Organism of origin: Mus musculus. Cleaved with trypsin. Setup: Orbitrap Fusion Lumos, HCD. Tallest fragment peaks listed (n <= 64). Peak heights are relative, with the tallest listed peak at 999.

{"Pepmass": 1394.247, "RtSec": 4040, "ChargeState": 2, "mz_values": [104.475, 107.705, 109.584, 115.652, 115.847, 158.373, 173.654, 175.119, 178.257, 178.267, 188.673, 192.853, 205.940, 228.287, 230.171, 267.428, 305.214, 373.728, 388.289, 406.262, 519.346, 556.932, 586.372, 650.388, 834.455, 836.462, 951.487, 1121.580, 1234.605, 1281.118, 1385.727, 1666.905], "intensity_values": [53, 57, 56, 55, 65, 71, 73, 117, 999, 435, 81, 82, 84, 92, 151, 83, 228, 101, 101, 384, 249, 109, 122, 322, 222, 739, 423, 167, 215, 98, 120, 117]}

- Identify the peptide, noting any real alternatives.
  {"(+304.21)-TLMLNEDK(+304.21)PADDYSAVLQR": 0.99}

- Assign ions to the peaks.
  y1 175.119 | y5 586.372 | y7 836.462 | y8 951.487 | y11 1234.605 | y12 1666.905 | b1 406.262 | b2 519.346 | b3 650.388 | b7 1121.580 | precursor-NH3++ 1385.727 | tag ion 305.214

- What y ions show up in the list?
  y1, y5, y7, y8, y11 and y12.

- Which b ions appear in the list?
  b1, b2, b3 and b7.

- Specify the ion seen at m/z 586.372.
  The peak at m/z 586.372 is y5: the last 5 residues (AVLQR), charge 1+.

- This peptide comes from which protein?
  Sarcalumenin (Srl, Q7TQ48), residues 40 to 58.